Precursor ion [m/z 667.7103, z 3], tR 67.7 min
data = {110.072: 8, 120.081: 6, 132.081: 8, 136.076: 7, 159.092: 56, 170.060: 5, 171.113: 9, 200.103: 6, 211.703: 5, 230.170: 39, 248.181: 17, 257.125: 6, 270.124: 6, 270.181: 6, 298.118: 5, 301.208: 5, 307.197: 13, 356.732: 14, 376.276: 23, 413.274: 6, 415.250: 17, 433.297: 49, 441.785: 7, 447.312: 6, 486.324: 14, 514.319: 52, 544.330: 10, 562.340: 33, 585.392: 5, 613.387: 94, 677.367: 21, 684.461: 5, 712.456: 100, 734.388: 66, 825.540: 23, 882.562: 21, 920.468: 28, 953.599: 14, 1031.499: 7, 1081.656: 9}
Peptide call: [TMT6plex]-ANVVVIGAQWGDEGK[TMT6plex]
Probability: 0.99
Runners-up: none
Theoretical neutral mass: 2000.1097 Da; Precursor mass error: -0.3 ppm; Precursor neutral mass: 2000.109 Da; Residues whose order the peaks leave open: none
Peaks accounted for: W immonium at 159.092 | internal-IG at 171.113 | internal-AQ at 200.103 | whole tag at 230.170 | internal-GAQ at 257.125 | internal-VIG at 270.181 | b1 at 301.208 | y1 at 376.276 | b2 at 415.250 | y2 at 433.297 | a3 at 486.324 | b3 at 514.319 | y3-H2O at 544.330 | y3 at 562.340 | a4 at 585.392 | b4 at 613.387 | y4 at 677.367 | a5 at 684.461 | b5 at 712.456 | y5 at 734.388 | b6 at 825.540 | b7 at 882.562 | y6 at 920.468 | b8 at 953.599 | y7-NH3 at 1031.499 | b9 at 1081.656

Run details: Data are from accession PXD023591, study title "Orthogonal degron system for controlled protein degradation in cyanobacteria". Material from Synechococcus elongatus PCC 7942 = FACHB-805 was analysed. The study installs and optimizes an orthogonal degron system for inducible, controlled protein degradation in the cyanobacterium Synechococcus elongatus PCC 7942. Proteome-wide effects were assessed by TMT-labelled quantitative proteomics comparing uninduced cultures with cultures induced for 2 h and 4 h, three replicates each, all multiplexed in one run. Acetone precipitation, TFE-assisted reduction/alkylation, trypsin/LysC digestion, C18 StageTip cleanup, TMT labelling and pooling; nanoLC C18 125-min gradient on Q Exactive HF-X, top-15 HCD DDA. The sample: strain: PCC 7942; method: TMT labelling, nanoLC-MS/MS Q Exactive HF-X, HCD DDA; mixed conditions: uninduced, 2 h induced, 4 h induced degron system (3 replicates each). Digestion enzyme: trypsin.